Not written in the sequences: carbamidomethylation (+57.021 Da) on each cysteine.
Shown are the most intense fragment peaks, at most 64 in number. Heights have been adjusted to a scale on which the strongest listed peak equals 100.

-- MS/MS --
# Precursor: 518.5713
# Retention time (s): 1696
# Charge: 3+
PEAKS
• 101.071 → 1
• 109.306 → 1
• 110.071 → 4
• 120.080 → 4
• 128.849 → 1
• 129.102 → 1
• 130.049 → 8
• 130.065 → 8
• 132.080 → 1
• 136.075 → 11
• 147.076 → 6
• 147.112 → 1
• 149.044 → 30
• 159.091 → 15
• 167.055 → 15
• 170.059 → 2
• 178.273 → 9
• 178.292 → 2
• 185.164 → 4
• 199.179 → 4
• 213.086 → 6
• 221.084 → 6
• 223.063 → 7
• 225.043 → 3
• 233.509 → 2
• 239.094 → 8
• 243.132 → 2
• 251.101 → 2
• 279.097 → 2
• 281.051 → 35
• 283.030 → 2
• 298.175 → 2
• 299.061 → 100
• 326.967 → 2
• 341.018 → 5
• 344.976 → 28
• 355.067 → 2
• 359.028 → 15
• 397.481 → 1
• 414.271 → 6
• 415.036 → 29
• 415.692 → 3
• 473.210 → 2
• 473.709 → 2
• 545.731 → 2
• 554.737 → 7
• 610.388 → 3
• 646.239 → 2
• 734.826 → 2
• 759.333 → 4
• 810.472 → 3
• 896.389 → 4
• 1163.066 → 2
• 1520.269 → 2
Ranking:
* YDTEHLHPDLWQ	85%
Modified residues: none
Elemental formula: C71H96N18O22
Calculated monoisotopic mass: 1552.6947 Da
Precursor mass error: -1.7 ppm
Intensity explained: 16%
Protein match: Multifunctional procollagen lysine hydroxylase and glycosyltransferase LH3 (PLOD3, O60568)
Protein positions: 521-532
Precursor neutral mass: 1552.692 Da
Order not fixed by the main ion series: Y1-D2, T3-H5, P8-D9, L10-W11
Marked peaks:
| m/z | ion |
|---|---|
| 147.076 | y1 |
| 279.097 | b2 |
| 646.239 | b5 |
| 759.333 | b6 |
| 896.389 | b7 |
| 554.737 | b9 2+ |
| 130.049 | y1-NH3 |
| 545.731 | b9-H2O 2+ |
| 251.101 | a2 |
| 101.071 | Imm-Q |
| 110.071 | Imm-H |
| 136.075 | Imm-Y |
| 159.091 | Imm-W |

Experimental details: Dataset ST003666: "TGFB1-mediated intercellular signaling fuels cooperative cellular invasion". The biological source of the sample is Homo sapiens. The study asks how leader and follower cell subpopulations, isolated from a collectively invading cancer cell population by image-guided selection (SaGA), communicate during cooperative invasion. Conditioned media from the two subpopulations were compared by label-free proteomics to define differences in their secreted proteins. The sample: material: conditioned medium; strain: follower subpopulation. Protein digestion was performed with trypsin. Spectra were recorded on Thermo Orbitrap Fusion Lumos Tribrid using HCD fragmentation.